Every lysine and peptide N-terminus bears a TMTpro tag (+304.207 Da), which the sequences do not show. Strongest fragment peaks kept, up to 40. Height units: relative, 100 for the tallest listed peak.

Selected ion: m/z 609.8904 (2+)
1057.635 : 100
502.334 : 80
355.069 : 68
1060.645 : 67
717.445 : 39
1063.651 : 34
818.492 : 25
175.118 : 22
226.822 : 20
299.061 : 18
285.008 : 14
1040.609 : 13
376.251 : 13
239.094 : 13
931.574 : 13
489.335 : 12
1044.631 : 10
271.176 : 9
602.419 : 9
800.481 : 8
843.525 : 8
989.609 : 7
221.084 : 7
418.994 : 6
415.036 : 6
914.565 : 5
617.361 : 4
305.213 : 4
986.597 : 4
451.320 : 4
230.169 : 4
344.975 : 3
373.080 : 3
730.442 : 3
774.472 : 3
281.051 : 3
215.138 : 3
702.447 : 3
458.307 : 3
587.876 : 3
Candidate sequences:
#1 ALLDTLLR	0.99
Modified residues: only the fixed ones; Elemental formula: C49[13C]7H100N12[15N]2O15; Explained intensity: 37%; Cleavages seen: 7 of 7
Assigned peaks: 502.334 (y4), 717.445 (b4), 818.492 (b5), 175.118 (y1), 376.251 (b1), 931.574 (b6), 489.335 (b2), 271.176 (y2-NH3), 602.419 (b3), 800.481 (b5-H2O), 843.525 (y7), 617.361 (y5), 305.213 (tag ion), 730.442 (y6)

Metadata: Enzyme: trypsin. The experiment used Orbitrap Fusion Lumos as its mass spectrometer.